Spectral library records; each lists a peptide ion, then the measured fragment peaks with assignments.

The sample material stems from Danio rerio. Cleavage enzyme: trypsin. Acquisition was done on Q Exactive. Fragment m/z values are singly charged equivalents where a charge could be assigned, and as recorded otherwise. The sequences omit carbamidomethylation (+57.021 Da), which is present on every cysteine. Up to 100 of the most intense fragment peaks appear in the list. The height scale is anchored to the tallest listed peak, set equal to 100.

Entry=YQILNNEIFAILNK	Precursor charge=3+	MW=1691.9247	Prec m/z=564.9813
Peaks
  101.071;8 immonium Q
  102.055;51 immonium E
  103.055;3
  104.053;5
  119.049;5
  120.081;78 immonium F
  129.066;5
  129.102;22 y1-H2O
  130.086;6 y1-NH3
  136.076;97 immonium Y
  147.113;18 y1
  157.133;12 internal-AI-CO
  164.033;2
  173.128;3
  175.119;11
  181.097;16
  183.113;3
  185.128;9 internal-AI
  185.165;4
  187.143;4
  191.118;10 internal-FA-CO
  197.129;4
  199.180;9 internal-IL-CO
  200.140;14 internal-LN-CO
  201.123;5
  207.114;4
  209.091;4
  212.066;5
  214.155;4 internal-QI-CO
  215.139;5
  219.112;27 internal-FA
  226.083;3 internal-NE-H2O
  226.118;7
  227.175;5 internal-IL
  228.134;16 internal-LN
  229.094;4 internal-NN
  229.117;4
  233.164;4
  242.150;9 internal-QI
  244.093;7 internal-NE
  244.129;10 y2-NH3
  261.156;56 y2
  275.102;7 b2-NH3
  276.168;5
  287.176;6
  292.129;76 b2
  313.113;4
  325.151;4
  332.197;38 internal-IFA
  341.109;5
  341.219;9 internal-ILN
  344.123;4
  357.213;7 y3-NH3
  358.134;5 internal-NNE
  374.239;45 y3
  382.159;4
  389.251;4
  405.213;41 b3
  409.173;3
  410.150;13
  417.284;5
  426.199;2
  445.281;7 internal-IFAI
  449.234;5
  455.265;3
  471.219;6 internal-LNNE
  476.282;7
  487.324;22 y4
  497.308;5
  518.296;10 b4
  550.284;18
  558.359;41 y5
  561.305;10
  584.297;10
  587.314;2
  604.337;45
  632.341;9 b5
  648.375;2
  663.364;12
  666.381;5
  703.407;23
  705.428;100 y6
  712.333;4
  720.351;17
  729.351;9 b6-NH3
  734.402;12
  746.378;10
  746.387;6 b6
  747.370;2
  785.425;2
  797.472;3
  818.510;24 y7
  833.432;4
  841.372;3
  858.396;16 b7-NH3
  875.427;20 b7
  897.467;10
  904.459;2
  1145.455;2
  1449.764;11
END
Probability: 99%

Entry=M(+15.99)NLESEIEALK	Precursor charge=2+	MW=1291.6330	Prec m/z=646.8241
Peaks
  101.071;5
  102.055;6 immonium E
  110.072;4
  120.081;5
  129.102;9 y1-H2O
  130.065;2
  130.086;7 y1-NH3
  136.076;6
  142.087;3
  147.113;21 y1
  153.066;4
  157.133;3
  159.113;6
  165.069;2
  169.097;4
  171.112;2
  173.129;5
  175.119;11
  181.060;7
  183.112;6
  185.164;2
  187.091;2
  187.108;74
  187.143;2
  197.126;2
  198.087;11 b2-CH4SO
  200.140;5
  201.123;12
  207.240;2
  215.102;83
  215.138;4
  217.064;24
  217.083;3
  235.144;2
  238.118;9
  243.134;6
  245.058;11 b2-NH3
  262.085;55 b2
  266.114;6
  266.149;6
  272.135;8
  282.180;14
  289.162;58
  294.143;8
  311.172;4 b3-CH4SO
  314.172;4 internal-IEA
  328.187;15
  331.233;17 y3
  347.173;2 a3
  354.166;2
  357.161;2 b3-H2O
  358.143;6 b3-NH3
  371.225;2
  375.169;23 b3
  383.191;2
  387.163;2
  397.209;38
  404.186;4
  415.217;8
  423.182;3
  459.195;2
  460.276;9 y4
  475.225;5
  487.185;5 b4-NH3
  496.278;7
  530.246;5
  562.255;23
  573.360;5 y5
  578.295;4
  606.312;6
  638.814;2
  643.326;3
  659.287;4
  702.406;6 y6
  709.322;48
  754.350;2
  780.363;100
  789.432;35 y7
  833.362;3 b7
  879.434;32
  900.460;3 y8-H2O
  901.474;2
  918.475;43 y8
  966.462;68
  1031.553;14 y9
  1032.539;7
  1079.537;14
  1156.564;3
END
Probability: 99%